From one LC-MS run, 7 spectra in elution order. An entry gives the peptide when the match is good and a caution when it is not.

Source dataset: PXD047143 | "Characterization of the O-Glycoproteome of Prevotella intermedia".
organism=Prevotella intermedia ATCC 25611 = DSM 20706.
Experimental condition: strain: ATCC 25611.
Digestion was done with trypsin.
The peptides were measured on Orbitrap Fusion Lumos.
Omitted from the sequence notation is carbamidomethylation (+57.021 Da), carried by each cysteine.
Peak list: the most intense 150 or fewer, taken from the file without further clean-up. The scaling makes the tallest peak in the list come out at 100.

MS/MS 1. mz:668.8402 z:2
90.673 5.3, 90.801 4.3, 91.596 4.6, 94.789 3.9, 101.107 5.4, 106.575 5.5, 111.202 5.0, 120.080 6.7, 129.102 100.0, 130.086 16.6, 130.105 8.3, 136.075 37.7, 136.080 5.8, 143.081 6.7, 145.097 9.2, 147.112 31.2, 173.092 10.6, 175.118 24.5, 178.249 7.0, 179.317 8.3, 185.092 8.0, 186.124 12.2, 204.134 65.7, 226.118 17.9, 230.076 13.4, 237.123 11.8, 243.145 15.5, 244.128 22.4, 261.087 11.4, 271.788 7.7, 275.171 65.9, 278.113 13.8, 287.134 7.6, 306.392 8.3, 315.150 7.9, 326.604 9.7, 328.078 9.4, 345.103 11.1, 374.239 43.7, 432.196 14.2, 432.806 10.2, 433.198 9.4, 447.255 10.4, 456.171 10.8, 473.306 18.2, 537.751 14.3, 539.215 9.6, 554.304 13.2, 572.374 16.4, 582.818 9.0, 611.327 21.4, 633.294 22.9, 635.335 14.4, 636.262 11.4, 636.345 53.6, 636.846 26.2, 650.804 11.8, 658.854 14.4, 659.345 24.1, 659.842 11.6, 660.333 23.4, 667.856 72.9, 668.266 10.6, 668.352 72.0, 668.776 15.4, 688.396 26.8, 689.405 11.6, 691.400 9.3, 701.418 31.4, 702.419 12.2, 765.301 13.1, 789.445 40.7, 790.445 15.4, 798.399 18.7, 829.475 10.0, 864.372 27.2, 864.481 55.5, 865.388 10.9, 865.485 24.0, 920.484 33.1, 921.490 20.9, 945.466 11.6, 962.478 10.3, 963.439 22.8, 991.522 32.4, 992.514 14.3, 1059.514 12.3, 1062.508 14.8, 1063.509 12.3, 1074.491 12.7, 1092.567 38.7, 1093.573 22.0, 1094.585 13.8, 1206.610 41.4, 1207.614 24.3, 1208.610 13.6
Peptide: DNN(+0.98)KYEVVVAGK, 0.98
Fragment ions:
mz,ion
101.107,immonium K
129.102,y1-H2O
130.086,y1-NH3
130.105,y1-H2O 13C
136.075,immonium Y
147.112,y1
186.124,y2-H2O
204.134,y2
230.076,b2
275.171,y3
328.078,b3-NH3
345.103,b3
374.239,y4
456.171,b4-NH3
473.306,y5
554.304,y10++
572.374,y6
611.327,y11++
636.262,b5
701.418,y7
702.419,y7 13C
765.301,b6
864.372,b7
864.481,y8
865.485,y8 13C
963.439,b8
1062.508,b9
1063.509,b9 13C

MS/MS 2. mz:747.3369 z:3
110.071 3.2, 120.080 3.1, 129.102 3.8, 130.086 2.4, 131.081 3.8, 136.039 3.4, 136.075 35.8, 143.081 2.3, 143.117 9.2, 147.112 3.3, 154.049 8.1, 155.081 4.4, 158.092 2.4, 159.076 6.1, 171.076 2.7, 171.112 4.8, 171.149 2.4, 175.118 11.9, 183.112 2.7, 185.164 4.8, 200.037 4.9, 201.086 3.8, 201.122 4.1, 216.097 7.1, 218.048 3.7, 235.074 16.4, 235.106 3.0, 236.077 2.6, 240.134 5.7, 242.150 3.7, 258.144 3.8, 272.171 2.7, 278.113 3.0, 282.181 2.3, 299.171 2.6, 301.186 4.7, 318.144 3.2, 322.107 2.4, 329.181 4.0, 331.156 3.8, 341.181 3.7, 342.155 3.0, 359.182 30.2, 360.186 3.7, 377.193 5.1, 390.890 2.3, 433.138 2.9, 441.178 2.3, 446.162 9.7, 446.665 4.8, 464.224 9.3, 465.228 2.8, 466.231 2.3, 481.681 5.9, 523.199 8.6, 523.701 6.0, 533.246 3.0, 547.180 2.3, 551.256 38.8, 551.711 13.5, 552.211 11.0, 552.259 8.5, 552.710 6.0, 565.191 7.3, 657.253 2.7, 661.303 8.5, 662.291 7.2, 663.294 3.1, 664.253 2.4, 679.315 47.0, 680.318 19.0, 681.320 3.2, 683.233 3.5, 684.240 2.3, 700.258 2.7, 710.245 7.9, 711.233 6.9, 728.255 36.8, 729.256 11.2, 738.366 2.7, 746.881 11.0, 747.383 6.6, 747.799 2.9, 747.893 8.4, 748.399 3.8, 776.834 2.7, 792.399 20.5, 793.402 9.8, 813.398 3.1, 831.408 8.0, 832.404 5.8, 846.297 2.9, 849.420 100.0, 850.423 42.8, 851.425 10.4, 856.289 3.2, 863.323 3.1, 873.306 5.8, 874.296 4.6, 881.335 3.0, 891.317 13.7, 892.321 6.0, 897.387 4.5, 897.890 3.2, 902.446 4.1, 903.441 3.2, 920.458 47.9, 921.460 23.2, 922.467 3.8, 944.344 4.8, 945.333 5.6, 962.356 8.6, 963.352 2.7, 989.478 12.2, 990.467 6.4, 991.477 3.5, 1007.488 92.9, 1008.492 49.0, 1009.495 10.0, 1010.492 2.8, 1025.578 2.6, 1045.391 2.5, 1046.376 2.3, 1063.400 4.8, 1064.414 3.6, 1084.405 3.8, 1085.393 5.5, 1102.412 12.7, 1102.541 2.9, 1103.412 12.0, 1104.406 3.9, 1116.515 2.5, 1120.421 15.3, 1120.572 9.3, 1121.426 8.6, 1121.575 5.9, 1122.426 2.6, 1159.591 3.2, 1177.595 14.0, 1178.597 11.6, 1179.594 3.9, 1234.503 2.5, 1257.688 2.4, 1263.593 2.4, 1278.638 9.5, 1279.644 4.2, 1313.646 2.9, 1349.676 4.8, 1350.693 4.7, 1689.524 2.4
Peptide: SM(+15.99)SENYYATGLSAGIQSSW(+15.99)R, 0.45; SM(+15.99)SENYYATGISAGIQSSW(+15.99)R, 0.45
Fragment ions for the first candidate:
mz,ion
131.081,internal TG-CO
136.075,immonium Y
143.117,internal GL-CO
158.092,y1-NH3
159.076,internal TG
171.076,b2-CH4SO
171.112,internal GL
175.118,y1
183.112,internal LS-H2O
201.122,internal LS
216.097,internal QS
235.074,b2
235.106,internal YA
236.077,b2 13C
240.134,internal GLS-H2O
242.150,internal IQ
258.144,internal GLS
278.113,internal NY
299.171,internal GIQ
322.107,b3
329.181,internal IQS
331.156,y5-H2O++
359.182,y2-H2O
360.186,y2-H2O 13C
377.193,y2
433.138,b4-H2O
441.178,internal NYY
464.224,y3
465.228,y3 13C
533.246,y4-H2O
547.180,b5-H2O
551.256,y4
552.259,y4 13C
565.191,b5
661.303,y5-H2O
662.291,y5-NH3
663.294,y5-NH3 13C
664.253,b6-CH4SO
679.315,y5
680.318,y5 13C
681.320,y5 13C2
700.258,a6
710.245,b6-H2O
711.233,b6-NH3
728.255,b6
729.256,b6 13C
792.399,y6
793.402,y6 13C
831.408,y7-H2O
832.404,y7-H2O 13C
849.420,y7
850.423,y7 13C
851.425,y7 13C2
863.323,a7
873.306,b7-H2O
874.296,b7-NH3
891.317,b7
892.321,b7 13C
902.446,y8-H2O
920.458,y8
921.460,y8 13C
922.467,y8 13C2
944.344,b8-H2O
945.333,b8-NH3
962.356,b8
963.352,b8 13C
989.478,y9-H2O
990.467,y9-NH3
991.477,y9-NH3 13C
1007.488,y9
1008.492,y9 13C
1009.495,y9 13C2
1010.492,y9 13C3
1045.391,b9-H2O
1046.376,b9-NH3
1063.400,b9
1102.412,b10-H2O
1103.412,b10-H2O 13C
1104.406,b10-H2O 13C2
1120.421,b10
1120.572,y10
1121.426,b10 13C
1121.575,y10 13C
1122.426,b10 13C2
1159.591,y11-H2O
1177.595,y11
1178.597,y11 13C
1179.594,y11 13C2
1278.638,y12
1279.644,y12 13C
1349.676,y13

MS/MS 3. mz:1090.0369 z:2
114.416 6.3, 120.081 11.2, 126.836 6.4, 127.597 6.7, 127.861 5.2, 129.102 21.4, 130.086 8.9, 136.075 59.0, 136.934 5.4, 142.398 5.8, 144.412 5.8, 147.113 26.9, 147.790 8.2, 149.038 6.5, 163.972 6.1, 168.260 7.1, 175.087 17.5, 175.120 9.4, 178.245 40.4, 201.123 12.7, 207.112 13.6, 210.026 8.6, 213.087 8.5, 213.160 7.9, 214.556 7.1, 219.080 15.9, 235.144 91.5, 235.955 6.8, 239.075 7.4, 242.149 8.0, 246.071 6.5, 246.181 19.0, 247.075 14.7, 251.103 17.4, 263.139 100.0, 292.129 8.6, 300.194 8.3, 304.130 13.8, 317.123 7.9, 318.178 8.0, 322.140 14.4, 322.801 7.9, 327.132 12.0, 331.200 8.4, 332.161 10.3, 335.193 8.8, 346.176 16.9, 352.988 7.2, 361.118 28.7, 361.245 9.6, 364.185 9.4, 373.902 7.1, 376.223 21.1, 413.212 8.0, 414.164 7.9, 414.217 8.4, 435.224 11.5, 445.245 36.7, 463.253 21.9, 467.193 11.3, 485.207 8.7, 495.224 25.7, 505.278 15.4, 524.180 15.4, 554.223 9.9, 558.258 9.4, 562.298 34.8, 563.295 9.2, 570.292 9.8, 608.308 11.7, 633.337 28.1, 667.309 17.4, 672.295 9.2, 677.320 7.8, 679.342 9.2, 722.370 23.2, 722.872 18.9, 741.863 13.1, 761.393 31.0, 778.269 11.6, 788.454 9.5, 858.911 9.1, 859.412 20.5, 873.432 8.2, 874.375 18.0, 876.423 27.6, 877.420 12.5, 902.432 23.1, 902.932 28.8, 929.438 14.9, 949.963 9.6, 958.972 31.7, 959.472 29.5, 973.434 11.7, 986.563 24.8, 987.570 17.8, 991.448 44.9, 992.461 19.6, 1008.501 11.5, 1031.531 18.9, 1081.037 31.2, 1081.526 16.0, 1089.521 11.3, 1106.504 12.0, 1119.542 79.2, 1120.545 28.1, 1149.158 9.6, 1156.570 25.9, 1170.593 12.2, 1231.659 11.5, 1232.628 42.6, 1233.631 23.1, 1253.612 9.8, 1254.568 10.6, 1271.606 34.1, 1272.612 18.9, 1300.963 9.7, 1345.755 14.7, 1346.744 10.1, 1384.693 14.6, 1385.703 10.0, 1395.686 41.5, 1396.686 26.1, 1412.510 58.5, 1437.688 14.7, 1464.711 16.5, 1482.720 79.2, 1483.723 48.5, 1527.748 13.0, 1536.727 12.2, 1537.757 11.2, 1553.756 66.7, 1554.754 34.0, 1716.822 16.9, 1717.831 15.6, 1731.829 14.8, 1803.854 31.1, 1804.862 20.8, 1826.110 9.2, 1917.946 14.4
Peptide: YVLSYASYIKDDQAGGW(+15.99)VK, 0.90
Fragment ions:
mz,ion
129.102,y1-H2O
130.086,y1-NH3
136.075,immonium Y
147.113,y1
201.123,internal LS
213.160,internal VL
235.144,a2
246.181,y2
251.103,internal SY
263.139,b2
300.194,internal VLS
304.130,internal SYA-H2O
317.123,internal GGW(+15.99)
322.140,internal SYA
346.176,internal LSY-H2O
364.185,internal LSY
376.223,b3
435.224,internal LSYA
445.245,b4-H2O
463.253,b4
505.278,y4
562.298,y5
608.308,b5-H2O
633.337,y6
679.342,b6-H2O
741.863,y13++
761.393,y7
858.911,y15++
876.423,y8
877.420,y8 13C
902.432,y16++
902.932,y16++ 13C
929.438,b8-H2O
949.963,y17-H2O++
958.972,y17++
959.472,y17++ 13C
973.434,y9-H2O
991.448,y9
1008.501,y18++
1081.037,p-H2O++
1119.542,y10
1120.545,y10 13C
1232.628,y11
1233.631,y11 13C
1395.686,y12
1396.686,y12 13C
1464.711,y13-H2O
1482.720,y13
1483.723,y13 13C
1536.727,y14-NH3
1553.756,y14
1554.754,y14 13C
1716.822,y15
1717.831,y15 13C
1731.829,b16
1803.854,y16
1804.862,y16 13C

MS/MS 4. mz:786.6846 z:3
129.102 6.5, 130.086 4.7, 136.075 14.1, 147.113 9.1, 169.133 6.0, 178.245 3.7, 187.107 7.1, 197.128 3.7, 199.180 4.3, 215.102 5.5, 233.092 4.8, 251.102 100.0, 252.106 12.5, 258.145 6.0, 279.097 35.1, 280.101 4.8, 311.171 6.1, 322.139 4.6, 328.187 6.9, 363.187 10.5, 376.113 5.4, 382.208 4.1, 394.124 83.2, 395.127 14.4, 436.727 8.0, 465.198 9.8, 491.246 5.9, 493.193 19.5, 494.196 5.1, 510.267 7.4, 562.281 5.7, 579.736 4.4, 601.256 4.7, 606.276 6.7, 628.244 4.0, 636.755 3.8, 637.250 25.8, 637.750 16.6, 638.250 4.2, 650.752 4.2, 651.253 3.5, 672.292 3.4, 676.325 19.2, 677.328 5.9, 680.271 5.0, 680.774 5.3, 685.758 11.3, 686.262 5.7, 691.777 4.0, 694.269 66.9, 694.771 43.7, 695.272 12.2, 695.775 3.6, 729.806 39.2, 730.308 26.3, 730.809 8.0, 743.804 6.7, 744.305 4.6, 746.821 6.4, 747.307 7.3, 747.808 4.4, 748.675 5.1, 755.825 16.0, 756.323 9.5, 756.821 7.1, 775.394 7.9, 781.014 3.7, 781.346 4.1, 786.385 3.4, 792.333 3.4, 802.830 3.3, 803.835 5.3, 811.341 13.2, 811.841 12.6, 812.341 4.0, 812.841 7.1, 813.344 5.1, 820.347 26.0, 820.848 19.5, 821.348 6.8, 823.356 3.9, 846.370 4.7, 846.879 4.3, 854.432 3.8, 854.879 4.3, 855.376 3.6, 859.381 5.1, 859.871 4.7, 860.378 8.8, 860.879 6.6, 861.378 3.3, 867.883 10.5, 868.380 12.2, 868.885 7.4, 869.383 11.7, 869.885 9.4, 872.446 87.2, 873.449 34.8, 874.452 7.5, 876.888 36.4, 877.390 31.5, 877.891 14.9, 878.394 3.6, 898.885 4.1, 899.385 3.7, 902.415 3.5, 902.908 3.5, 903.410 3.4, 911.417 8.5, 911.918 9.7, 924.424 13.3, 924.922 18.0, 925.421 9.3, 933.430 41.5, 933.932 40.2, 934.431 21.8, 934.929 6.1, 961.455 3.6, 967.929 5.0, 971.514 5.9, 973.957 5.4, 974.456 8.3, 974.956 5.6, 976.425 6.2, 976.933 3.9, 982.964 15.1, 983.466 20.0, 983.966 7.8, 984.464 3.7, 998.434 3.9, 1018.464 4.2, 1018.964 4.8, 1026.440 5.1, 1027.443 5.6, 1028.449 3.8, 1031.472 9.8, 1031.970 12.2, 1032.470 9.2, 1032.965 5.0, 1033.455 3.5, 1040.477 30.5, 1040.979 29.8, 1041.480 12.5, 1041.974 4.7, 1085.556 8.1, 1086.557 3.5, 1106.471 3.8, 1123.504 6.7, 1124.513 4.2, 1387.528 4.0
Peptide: DYDVLIEGNTDNVPVNAQSEK with a calcium ion in place of two protons (+37.947 Da); the site is not settled, 0.90
Fragment ions:
mz,ion
129.102,y1-H2O
130.086,y1-NH3
136.075,immonium Y
147.113,y1
169.133,internal VP-CO
187.107,internal DV-CO
197.128,internal VP
215.102,internal DV
251.102,a2
252.106,a2 13C
258.145,y2-H2O
279.097,b2
280.101,b2 13C
311.171,internal NVP
328.187,internal DVL
363.187,y3
376.113,b3-H2O
382.208,internal PVNA
394.124,b3
395.127,b3 13C
436.727,y8++
465.198,a4
491.246,y4
493.193,b4
494.196,b4 13C
510.267,internal PVNAQ
562.281,y5
606.276,b5
676.325,y6
677.328,y6 13C
746.821,y14-H2O++
747.307,y14-NH3++
747.808,y14-NH3++ 13C
755.825,y14++
756.323,y14++ 13C
756.821,y14++ 13C2
775.394,y7
781.014,p-NH3+++
781.346,p-NH3+++ 13C
811.341,y15-H2O++
811.841,y15-H2O++ 13C
812.341,y15-H2O++ 13C2
812.841,y15-H2O++ 13C3
820.347,y15++
820.848,y15++ 13C
821.348,y15++ 13C2
854.432,y8-H2O
867.883,y16-H2O++
868.380,y16-NH3++
868.885,y16-NH3++ 13C
869.383,y16-NH3++ 13C2
869.885,y16-NH3++ 13C3
872.446,y8
873.449,y8 13C
874.452,y8 13C2
876.888,y16++
877.390,y16++ 13C
877.891,y16++ 13C2
878.394,y16++ 13C3
924.424,y17-H2O++
924.922,y17-NH3++
925.421,y17-NH3++ 13C
933.430,y17++
933.932,y17++ 13C
934.431,y17++ 13C2
934.929,y17++ 13C3
971.514,y9
973.957,y18-H2O++
974.456,y18-NH3++
974.956,y18-NH3++ 13C
982.964,y18++
983.466,y18++ 13C
983.966,y18++ 13C2
984.464,y18++ 13C3
1031.472,y19-H2O++
1031.970,y19-H2O++ 13C
1032.470,y19-H2O++ 13C2
1032.965,y19-H2O++ 13C3
1040.477,y19++
1040.979,y19++ 13C
1041.480,y19++ 13C2
1041.974,y19++ 13C3
1085.556,y10
1086.557,y10 13C
1387.528,b12

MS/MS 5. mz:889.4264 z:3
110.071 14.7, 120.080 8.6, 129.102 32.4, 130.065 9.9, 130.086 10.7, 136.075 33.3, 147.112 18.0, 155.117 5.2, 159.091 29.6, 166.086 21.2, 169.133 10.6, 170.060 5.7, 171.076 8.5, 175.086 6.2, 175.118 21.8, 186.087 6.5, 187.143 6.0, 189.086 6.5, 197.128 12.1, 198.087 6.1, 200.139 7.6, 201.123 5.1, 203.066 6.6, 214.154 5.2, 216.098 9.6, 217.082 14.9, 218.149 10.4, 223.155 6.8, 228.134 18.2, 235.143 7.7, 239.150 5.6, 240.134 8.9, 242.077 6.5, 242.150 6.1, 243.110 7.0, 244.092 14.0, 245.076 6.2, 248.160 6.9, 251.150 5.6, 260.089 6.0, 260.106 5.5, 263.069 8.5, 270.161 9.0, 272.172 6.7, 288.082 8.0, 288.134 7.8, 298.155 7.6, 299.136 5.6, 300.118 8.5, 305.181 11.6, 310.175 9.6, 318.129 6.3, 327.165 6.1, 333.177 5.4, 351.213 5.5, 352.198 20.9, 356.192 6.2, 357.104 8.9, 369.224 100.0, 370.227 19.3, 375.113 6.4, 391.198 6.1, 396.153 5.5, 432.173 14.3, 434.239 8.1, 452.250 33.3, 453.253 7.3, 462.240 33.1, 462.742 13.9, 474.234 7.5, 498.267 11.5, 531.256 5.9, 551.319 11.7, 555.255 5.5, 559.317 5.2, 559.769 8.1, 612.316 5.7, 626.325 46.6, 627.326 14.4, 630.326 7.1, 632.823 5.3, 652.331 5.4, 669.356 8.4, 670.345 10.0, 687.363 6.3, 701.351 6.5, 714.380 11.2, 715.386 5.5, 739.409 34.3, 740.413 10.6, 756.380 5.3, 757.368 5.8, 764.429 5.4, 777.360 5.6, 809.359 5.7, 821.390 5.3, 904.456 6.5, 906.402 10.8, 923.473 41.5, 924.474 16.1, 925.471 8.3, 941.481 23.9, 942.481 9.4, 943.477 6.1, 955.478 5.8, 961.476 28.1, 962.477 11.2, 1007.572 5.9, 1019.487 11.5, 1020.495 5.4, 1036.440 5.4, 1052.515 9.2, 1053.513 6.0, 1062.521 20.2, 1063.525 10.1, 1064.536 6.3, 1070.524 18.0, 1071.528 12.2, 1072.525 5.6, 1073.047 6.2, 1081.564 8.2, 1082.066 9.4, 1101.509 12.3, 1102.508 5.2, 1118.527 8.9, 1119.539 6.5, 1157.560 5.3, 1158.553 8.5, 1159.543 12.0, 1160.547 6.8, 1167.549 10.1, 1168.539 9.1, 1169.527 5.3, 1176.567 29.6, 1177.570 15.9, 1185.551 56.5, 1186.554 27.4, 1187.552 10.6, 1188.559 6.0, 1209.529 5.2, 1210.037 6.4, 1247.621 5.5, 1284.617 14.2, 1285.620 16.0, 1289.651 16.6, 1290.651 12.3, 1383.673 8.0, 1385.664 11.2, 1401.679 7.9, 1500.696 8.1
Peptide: QKSETISTQDMQLNTGW(+3.99)YVFGTK, 0.90
Fragment ions:
mz,ion
120.080,b2-H2O++
129.102,y1-H2O
130.086,y1-NH3
136.075,immonium Y
147.112,y1
159.091,immonium W
239.150,b2-H2O
240.134,b2-NH3
248.160,y2
300.118,internal SET-H2O
305.181,y3
318.129,internal SET
327.165,b3-NH3
356.192,internal QLN
432.173,internal STQD
434.239,y4-H2O
452.250,y4
453.253,y4 13C
551.319,y5
559.769,b10++
669.356,b6-H2O
670.345,b6-NH3
687.363,b6
714.380,y6
715.386,y6 13C
756.380,b7-H2O
757.368,b7-NH3
904.456,y7
961.476,y8
962.477,y8 13C
1062.521,y9
1063.525,y9 13C
1064.536,y9 13C2
1101.509,b10-NH3
1102.508,b10-NH3 13C
1118.527,b10
1119.539,b10 13C
1158.553,y10-H2O
1159.543,y10-NH3
1160.547,y10-NH3 13C
1176.567,y10
1177.570,y10 13C
1289.651,y11
1290.651,y11 13C

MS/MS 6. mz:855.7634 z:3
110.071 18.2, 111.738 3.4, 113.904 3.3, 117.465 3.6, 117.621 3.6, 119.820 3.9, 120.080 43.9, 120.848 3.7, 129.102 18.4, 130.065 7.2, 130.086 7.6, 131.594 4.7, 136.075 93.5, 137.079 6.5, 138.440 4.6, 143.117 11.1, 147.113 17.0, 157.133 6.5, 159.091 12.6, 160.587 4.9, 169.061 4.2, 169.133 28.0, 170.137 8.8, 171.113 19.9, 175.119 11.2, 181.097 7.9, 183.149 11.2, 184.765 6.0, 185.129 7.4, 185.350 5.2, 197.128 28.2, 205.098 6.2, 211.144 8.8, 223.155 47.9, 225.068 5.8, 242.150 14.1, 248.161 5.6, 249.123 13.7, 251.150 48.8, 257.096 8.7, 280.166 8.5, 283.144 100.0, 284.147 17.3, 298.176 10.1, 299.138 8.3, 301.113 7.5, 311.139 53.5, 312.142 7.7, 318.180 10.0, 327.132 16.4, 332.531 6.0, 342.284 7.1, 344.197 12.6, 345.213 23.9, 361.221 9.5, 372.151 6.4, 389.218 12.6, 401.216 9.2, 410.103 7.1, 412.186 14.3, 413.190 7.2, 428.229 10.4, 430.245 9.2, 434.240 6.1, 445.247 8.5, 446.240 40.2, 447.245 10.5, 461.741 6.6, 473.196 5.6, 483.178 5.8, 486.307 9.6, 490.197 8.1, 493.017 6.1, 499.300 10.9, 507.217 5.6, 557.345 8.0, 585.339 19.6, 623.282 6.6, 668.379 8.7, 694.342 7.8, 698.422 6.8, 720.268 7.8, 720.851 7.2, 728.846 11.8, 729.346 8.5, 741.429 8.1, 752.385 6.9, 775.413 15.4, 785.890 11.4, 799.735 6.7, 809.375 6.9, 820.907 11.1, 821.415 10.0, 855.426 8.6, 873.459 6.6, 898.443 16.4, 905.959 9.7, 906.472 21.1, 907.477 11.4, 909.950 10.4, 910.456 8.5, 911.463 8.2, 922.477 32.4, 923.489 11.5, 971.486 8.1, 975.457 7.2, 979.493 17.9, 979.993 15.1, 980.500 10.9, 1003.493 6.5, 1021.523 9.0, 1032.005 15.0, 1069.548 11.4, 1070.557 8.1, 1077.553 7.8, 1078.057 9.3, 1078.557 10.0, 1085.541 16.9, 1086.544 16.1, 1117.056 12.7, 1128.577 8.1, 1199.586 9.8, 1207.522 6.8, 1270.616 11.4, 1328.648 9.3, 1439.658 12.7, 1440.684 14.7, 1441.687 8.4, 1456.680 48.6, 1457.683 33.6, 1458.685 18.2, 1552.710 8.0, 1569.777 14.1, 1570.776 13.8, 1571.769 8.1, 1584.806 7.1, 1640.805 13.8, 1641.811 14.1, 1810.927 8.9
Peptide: YFTPVFGLAIEGNAYFSNKPW(+15.99)K, 0.65; YFTPVFGLAIEGNAYFSNKP(+15.99)WK, 0.05
Fragment ions for the first candidate:
mz,ion
120.080,immonium F
129.102,y1-H2O
130.086,y1-NH3
136.075,immonium Y
137.079,immonium Y 13C
143.117,internal GL-CO
147.113,y1
157.133,internal LA-CO
159.091,immonium W
169.133,internal PV-CO
170.137,internal PV-CO 13C
171.113,internal GL
185.129,internal LA
197.128,internal PV
205.098,internal FG
242.150,internal GLA
249.123,internal FT
280.166,internal TPV-H2O
283.144,a2
284.147,a2 13C
298.176,internal TPV
301.113,internal EGN
311.139,b2
312.142,b2 13C
318.180,internal FGL
344.197,internal PVF
372.151,internal EGNA
389.218,internal FGLA
401.216,internal PVFG
412.186,b3
413.190,b3 13C
428.229,y3-H2O
445.247,internal FTPV
446.240,y3
447.245,y3 13C
461.741,y7++
585.339,internal PVFGLA
728.846,y12++
729.346,y12++ 13C
752.385,y20+++
775.413,y6
820.907,y14++
821.415,y14++ 13C
905.959,y16++
922.477,y7
979.493,y17++
979.993,y17++ 13C
980.500,y17++ 13C2
1077.553,y19++
1078.057,y19++ 13C
1078.557,y19++ 13C2
1085.541,y8
1086.544,y8 13C
1270.616,y10
1439.658,y12-NH3
1456.680,y12
1457.683,y12 13C
1458.685,y12 13C2
1569.777,y13
1570.776,y13 13C
1571.769,y13 13C2
1640.805,y14
1641.811,y14 13C

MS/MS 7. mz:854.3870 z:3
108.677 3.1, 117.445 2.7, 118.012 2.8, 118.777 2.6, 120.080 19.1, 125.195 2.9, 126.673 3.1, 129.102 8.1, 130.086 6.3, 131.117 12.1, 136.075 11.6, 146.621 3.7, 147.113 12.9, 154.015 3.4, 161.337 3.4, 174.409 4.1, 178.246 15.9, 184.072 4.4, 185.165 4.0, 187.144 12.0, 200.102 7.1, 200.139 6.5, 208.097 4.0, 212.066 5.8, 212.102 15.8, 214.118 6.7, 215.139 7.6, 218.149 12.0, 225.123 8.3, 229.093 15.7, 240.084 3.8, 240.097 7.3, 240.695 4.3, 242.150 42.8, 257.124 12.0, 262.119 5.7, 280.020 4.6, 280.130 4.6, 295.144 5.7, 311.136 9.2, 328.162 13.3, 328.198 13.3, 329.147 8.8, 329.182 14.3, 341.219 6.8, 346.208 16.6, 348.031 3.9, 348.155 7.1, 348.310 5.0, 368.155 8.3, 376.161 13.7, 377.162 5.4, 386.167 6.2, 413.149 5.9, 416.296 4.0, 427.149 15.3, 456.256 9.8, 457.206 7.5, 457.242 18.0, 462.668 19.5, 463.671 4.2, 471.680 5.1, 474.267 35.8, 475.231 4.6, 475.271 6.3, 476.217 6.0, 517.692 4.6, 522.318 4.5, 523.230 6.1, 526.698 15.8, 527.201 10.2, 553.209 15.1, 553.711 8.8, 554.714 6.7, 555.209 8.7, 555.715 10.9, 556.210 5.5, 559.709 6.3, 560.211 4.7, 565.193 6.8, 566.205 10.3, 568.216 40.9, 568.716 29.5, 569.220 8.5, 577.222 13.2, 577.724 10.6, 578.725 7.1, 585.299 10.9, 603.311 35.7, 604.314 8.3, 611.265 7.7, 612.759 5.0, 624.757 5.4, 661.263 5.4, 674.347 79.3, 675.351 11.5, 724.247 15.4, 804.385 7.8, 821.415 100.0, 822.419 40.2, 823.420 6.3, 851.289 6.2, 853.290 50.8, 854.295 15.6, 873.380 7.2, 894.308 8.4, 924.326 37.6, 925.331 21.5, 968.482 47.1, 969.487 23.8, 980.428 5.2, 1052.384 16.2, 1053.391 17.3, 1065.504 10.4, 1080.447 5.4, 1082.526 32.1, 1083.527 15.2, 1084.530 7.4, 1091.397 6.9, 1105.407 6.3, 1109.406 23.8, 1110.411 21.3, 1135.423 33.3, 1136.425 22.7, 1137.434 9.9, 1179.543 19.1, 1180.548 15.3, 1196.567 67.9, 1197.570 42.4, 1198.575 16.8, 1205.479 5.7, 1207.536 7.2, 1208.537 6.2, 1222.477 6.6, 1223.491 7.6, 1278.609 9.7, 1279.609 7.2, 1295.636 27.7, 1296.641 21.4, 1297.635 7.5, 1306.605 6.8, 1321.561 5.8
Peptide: LQVSNEEAQTLVNNFFAEQQAK, carrying an iron(III) ion in place of three protons (+52.911 Da) at an undetermined site, 0.90
Fragment ions:
mz,ion
120.080,immonium F
129.102,y1-H2O
130.086,y1-NH3
147.113,y1
187.144,internal TL-CO
200.102,internal AQ
200.139,y2-H2O
214.118,internal VN
215.139,internal TL
218.149,y2
225.123,b2-NH3
229.093,internal NN
242.150,b2
257.124,internal QQ
262.119,internal NF
295.144,internal FF
311.136,internal EAQ-H2O
328.162,internal VNN
328.198,y3-H2O
329.147,internal EAQ
329.182,y3-NH3
341.219,b3
346.208,y3
348.155,internal FAE
368.155,internal EQQ-H2O
376.161,internal NNF
377.162,internal NNF 13C
386.167,internal EQQ
456.256,y4-H2O
457.206,internal AEQQ
457.242,y4-NH3
474.267,y4
475.231,internal VNNF
475.271,y4 13C
476.217,internal FAEQ
523.230,internal NNFF
585.299,y5-H2O
603.311,y5
604.314,y5 13C
674.347,y6
675.351,y6 13C
724.247,b6
804.385,y7-NH3
821.415,y7
822.419,y7 13C
823.420,y7 13C2
924.326,b8
925.331,b8 13C
968.482,y8
969.487,y8 13C
1052.384,b9
1053.391,b9 13C
1065.504,y9-NH3
1082.526,y9
1083.527,y9 13C
1084.530,y9 13C2
1135.423,b10-H2O
1136.425,b10-H2O 13C
1137.434,b10-H2O 13C2
1179.543,y10-NH3
1180.548,y10-NH3 13C
1196.567,y10
1197.570,y10 13C
1198.575,y10 13C2
1278.609,y11-NH3
1279.609,y11-NH3 13C
1295.636,y11
1296.641,y11 13C
1297.635,y11 13C2